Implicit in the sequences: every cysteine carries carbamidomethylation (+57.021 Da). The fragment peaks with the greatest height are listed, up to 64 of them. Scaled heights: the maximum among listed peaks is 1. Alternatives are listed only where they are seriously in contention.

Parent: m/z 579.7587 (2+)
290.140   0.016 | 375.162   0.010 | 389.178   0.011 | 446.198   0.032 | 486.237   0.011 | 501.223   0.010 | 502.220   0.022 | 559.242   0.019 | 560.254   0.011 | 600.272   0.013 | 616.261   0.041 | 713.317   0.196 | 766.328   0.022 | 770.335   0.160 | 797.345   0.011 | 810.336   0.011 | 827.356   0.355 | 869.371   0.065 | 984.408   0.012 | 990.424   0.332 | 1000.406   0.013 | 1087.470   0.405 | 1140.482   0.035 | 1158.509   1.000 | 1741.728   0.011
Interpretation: APYGGPGGPDDR
Match confidence: confident, 99%
Formula: C49H71N15O18; Intensity explained: 95%; Bond coverage: 9 of 11
Marked peaks:
mz,ion
290.140,y2
375.162,internal-PYGG
389.178,b4
446.198,b5
502.220,y4
559.242,y5
600.272,b7
616.261,y6
713.317,y7
770.335,y8
810.336,y9-17
827.356,y9
869.371,b10
990.424,y10
1087.470,y11
1158.509,precursor

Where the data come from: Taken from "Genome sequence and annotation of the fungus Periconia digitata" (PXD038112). The sample material stems from Periconia digitata. Sample details: strain: Y3 (CNCM I-4278); material: mycelium. Protease for the digest: trypsin. Mass spectrometer: timsTOF Pro.